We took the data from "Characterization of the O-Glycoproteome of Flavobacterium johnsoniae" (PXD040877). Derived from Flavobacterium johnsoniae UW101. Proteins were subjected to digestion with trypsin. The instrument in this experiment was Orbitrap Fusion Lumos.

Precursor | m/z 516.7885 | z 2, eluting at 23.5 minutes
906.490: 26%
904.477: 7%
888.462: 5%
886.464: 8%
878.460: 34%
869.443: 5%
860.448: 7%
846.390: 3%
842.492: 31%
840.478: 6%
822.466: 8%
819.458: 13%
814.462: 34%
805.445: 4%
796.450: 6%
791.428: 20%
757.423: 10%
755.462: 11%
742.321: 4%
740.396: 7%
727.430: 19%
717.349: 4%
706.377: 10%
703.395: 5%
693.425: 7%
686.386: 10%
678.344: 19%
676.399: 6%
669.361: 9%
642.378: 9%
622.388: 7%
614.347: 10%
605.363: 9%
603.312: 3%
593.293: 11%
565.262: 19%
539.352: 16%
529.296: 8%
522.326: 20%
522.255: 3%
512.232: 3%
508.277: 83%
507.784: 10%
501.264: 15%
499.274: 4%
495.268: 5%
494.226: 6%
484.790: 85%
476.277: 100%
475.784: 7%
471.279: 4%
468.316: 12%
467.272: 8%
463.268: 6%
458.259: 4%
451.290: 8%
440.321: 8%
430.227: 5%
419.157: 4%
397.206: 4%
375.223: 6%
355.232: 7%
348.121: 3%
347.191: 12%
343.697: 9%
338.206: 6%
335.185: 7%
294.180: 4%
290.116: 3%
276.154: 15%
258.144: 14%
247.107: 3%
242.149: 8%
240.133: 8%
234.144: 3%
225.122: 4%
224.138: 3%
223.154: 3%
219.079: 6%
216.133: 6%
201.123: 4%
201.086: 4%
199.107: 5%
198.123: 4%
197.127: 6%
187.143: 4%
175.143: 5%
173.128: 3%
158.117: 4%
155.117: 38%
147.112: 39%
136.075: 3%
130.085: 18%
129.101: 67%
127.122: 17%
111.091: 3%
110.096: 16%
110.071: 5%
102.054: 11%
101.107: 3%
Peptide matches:
1. [Delta:H(2)C(2)]-KSLIAM[Oxidation]AEK - fairly confident
Modifications: an acetaldehyde adduct on the N-terminus and oxidation on M6
Error: -5.9 ppm
Intensity explained: 66%
Bond coverage: 8 of 8
Measured neutral mass: 1031.562 Da
Order taken from the database: none
Interpreted peaks:
y1 147.11
y2 276.15
y3 347.19
y4 494.23
y5 565.26
y6 678.34
y7 791.43
y8 878.46
b1 155.12
b2 242.15
b3 355.23
b4 468.32
b5 539.35
b6 686.39
b6(2+) 343.70
b7 757.42
b8 886.46
y1-H2O 129.10
y1-NH3 130.09
y2-H2O 258.14
y4-CH4SO 430.23
y5-CH4SO 501.26
y6-CH4SO 614.35
y7-CH4SO 727.43
y8-CH4SO 814.46
y8-H2O 860.45
b2-H2O 224.14
b2-NH3 225.12
b3-NH3 338.21
b4-NH3 451.29
b5-NH3 522.33
b6-CH4SO 622.39
b6-NH3 669.36
b6-NH3(2+) 335.19
b7-CH4SO 693.43
b7-NH3 740.40
b8-CH4SO 822.47
b8-NH3 869.44
a1 127.12
a4 440.32
precursor-CH4SO(2+) 484.79
precursor-H2O(2+) 507.78
precursor-NH3(2+) 508.28
int. SL-CO 173.13
int. AE 201.09
int. SL 201.12
int. AM[Oxidation] 219.08
int. AM[Oxidation]A 290.12
int. M[Oxidation]AE 348.12
int. AM[Oxidation]AE 419.16
immonium K 101.11
immonium E 102.05